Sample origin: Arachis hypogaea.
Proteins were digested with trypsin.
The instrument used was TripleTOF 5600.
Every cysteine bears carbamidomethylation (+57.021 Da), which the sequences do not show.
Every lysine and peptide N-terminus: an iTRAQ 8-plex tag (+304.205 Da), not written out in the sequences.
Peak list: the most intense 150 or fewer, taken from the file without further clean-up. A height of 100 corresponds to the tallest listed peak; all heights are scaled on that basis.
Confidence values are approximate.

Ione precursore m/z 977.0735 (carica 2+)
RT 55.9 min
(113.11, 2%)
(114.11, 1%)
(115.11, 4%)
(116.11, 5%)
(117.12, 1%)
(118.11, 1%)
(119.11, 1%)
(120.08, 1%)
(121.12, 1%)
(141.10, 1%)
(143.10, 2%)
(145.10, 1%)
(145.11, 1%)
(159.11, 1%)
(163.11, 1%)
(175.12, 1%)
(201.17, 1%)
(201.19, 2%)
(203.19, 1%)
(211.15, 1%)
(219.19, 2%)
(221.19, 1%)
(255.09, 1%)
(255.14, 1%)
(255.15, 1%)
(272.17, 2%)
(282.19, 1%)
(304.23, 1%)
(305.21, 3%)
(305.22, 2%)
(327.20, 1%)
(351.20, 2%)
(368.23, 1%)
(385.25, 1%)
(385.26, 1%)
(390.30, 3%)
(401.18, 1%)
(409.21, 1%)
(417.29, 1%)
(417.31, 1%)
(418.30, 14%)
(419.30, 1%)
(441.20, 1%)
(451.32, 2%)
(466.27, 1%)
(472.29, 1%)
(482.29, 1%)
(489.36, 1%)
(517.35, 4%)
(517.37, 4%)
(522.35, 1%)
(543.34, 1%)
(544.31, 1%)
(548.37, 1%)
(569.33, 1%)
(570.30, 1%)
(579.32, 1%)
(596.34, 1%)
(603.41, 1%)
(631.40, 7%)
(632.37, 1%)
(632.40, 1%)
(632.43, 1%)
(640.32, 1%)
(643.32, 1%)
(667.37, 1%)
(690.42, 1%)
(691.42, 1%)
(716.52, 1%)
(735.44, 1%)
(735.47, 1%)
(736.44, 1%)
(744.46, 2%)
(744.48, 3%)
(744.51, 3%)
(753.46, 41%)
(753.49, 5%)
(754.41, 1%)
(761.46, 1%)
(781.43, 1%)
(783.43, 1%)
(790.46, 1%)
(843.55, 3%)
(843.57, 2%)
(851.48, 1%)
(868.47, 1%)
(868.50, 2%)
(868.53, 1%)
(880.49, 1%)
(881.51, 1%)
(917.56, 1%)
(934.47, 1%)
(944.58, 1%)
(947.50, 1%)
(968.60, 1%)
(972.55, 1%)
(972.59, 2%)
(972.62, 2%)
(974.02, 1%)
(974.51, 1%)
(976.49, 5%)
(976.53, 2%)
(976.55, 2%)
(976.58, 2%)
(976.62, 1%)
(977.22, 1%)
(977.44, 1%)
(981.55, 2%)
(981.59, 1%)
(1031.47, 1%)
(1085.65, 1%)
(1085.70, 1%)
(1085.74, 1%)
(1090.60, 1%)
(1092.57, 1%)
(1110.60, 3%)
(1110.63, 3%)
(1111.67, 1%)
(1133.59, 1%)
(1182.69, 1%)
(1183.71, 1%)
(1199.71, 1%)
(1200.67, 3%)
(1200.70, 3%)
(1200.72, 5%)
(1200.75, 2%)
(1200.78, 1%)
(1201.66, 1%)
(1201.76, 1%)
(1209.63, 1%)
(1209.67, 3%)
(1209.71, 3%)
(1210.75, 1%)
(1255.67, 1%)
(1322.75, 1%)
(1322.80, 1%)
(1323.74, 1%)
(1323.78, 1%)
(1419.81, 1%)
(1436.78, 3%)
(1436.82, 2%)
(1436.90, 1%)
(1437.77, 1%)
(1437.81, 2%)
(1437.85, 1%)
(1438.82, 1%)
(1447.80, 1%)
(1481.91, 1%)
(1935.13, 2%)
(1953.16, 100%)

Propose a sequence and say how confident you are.
IVNLVEIDPLASLPR - confident, 99%

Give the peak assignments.
reporter ion = 113.11, reporter ion = 114.11, reporter ion = 115.11, reporter ion = 116.11, reporter ion = 117.12, reporter ion = 118.11, reporter ion = 119.11, reporter ion = 121.12, y1 = 175.12, y2-17 = 255.15, y2 = 272.17, int(PLA) = 282.19, intact tag = 305.21, int(VNL) = 327.20, y3-17 = 368.23, int(LASL) = 385.25, y3 = 385.26, a1 = 390.30, b1 = 418.30, b1+i = 419.30, y4 = 472.29, y9-18(2+) = 482.29, a2 = 489.36, b2 = 517.37, y5 = 543.34, y11-18(2+) = 596.34, a3 = 603.41, b3 = 631.40, b3+i = 632.40, y7-18 = 735.47, b4 = 744.48, y7 = 753.46, b5 = 843.55, y8-17 = 851.48, y8 = 868.50, precursor-17(2+) = 968.60, b6 = 972.62, y9 = 981.59, b7 = 1085.70, y10-18 = 1092.57, y10 = 1110.63, b8-18 = 1182.69, b8-17 = 1183.71, b8 = 1200.72, y11 = 1209.67, y12 = 1322.75, y12+i = 1323.74, y13-17 = 1419.81, y13 = 1436.82, y13+i = 1437.81, y13+2i = 1438.82, b11 = 1481.91

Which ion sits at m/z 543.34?
You are looking at y5 at m/z 543.34, which corresponds to the last 5 residues (ASLPR), charge 1+.

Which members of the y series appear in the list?
y1, y2, y3, y4, y5, y7, y8, y9, y10, y11, y12 and y13.

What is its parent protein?
U2A'/phosphoprotein 32 family A C-terminal domain-containing protein (Ahy_A04g019610, A0A445DG83), residues 100 to 114.